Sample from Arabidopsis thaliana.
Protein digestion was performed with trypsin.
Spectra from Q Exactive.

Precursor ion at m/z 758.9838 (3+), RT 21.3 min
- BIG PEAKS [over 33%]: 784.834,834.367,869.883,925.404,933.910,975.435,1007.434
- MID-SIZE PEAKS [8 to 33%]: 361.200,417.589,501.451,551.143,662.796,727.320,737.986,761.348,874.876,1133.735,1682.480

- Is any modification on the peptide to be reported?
  Yes, the peptide is modified: oxidation on M2 and oxidation on M3.

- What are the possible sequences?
  NM[Oxidation]M[Oxidation]QAVDEERYDEAAEWR (prob. 0.99)

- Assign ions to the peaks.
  [(361.20, "y2"), (761.35, "y6"), (662.80, "y10^2"), (727.32, "y11^2"), (784.83, "y12^2"), (834.37, "y13^2"), (869.88, "y14^2"), (933.91, "y15^2"), (1007.43, "y16^2"), (925.40, "y15-NH3^2"), (975.44, "y16-CH4SO^2")]

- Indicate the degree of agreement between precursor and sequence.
  m/z calculated: 758.9845. Resulting error: -1.0 ppm.

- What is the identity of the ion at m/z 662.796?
  That peak, m/z 662.796, is y10^2: the last 10 residues (ERYDEAAEWR), charge 2+.

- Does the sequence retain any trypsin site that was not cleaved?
  1 altogether: after R10.

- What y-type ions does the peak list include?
  y2, y6, y10, y11, y12, y13, y14, y15 and y16.